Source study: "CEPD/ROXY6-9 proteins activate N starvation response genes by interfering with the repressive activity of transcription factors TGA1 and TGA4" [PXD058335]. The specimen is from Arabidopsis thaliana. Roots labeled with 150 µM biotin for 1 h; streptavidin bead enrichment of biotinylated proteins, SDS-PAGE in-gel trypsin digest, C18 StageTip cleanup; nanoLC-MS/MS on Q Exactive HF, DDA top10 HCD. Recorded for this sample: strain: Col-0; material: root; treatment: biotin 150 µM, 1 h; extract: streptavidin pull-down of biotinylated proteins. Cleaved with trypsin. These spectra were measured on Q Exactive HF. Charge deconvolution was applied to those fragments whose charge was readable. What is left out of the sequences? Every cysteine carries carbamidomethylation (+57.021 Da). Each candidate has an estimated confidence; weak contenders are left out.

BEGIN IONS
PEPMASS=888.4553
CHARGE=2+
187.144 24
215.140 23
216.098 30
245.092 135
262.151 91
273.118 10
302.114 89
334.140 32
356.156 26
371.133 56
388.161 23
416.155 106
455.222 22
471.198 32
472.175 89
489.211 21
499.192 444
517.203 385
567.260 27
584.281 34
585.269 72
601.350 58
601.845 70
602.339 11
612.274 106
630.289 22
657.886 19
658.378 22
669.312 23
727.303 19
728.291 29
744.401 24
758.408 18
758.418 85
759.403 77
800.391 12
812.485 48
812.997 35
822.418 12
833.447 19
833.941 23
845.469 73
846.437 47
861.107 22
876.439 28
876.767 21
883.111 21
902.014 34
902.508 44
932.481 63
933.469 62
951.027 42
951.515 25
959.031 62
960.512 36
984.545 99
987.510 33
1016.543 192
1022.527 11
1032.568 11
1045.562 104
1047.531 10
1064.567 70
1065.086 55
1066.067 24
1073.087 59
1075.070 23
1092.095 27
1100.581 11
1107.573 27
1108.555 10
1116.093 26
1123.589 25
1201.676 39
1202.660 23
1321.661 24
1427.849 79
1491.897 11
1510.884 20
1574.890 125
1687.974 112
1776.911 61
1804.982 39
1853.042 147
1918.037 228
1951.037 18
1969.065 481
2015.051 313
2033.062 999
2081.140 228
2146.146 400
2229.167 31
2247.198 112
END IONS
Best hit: none found
Neutral mass: 1774.896 Da